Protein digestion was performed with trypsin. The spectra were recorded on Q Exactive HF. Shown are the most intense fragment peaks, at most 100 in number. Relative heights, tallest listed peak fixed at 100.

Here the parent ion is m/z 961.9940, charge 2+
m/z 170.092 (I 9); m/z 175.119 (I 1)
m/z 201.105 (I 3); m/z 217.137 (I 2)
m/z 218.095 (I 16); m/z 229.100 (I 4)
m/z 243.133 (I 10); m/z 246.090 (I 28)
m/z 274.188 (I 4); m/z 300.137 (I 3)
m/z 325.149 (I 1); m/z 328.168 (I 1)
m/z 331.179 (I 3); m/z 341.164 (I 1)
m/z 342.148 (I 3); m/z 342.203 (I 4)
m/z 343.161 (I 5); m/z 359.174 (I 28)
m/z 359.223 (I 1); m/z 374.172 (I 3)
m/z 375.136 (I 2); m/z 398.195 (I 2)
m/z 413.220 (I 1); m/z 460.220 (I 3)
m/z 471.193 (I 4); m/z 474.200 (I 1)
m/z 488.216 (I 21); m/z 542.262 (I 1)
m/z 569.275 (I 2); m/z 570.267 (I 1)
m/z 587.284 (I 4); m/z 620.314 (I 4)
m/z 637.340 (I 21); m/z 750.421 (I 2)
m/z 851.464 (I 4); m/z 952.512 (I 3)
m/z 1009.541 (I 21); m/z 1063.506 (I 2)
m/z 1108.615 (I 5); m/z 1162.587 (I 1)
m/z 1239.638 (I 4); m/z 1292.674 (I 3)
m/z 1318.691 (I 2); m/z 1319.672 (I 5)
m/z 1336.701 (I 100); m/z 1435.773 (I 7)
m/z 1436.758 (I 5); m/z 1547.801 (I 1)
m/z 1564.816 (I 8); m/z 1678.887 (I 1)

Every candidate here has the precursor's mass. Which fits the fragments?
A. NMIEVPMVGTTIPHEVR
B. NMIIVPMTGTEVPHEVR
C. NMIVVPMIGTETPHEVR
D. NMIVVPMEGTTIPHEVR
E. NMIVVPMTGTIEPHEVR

A

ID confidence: confident, 99%
Fragment annotation: 1336.701 = y12, 359.174 = b3, 246.090 = b2, 488.216 = b4, 1009.541 = y9, 637.340 = y5, 218.095 = a2, 243.133 = internal IE, 1564.816 = y14, 1435.773 = y13, 1108.615 = y10, 1319.672 = y12-NH3, 229.100 = internal PM, 342.203 = internal IEV, 274.188 = y2, 620.314 = y5-NH3, 1239.638 = y11, 587.284 = b5, 851.464 = y7, 471.193 = b4-NH3, 201.105 = internal PM-CO, 342.148 = b3-NH3, 331.179 = a3, 460.220 = a4, 952.512 = y8, 374.172 = internal MIE, 569.275 = b5-H2O, 1318.691 = y12-H2O, 750.421 = y6, 341.164 = b3-H2O, 175.119 = y1, 328.168 = internal VPM, 1547.801 = y14-NH3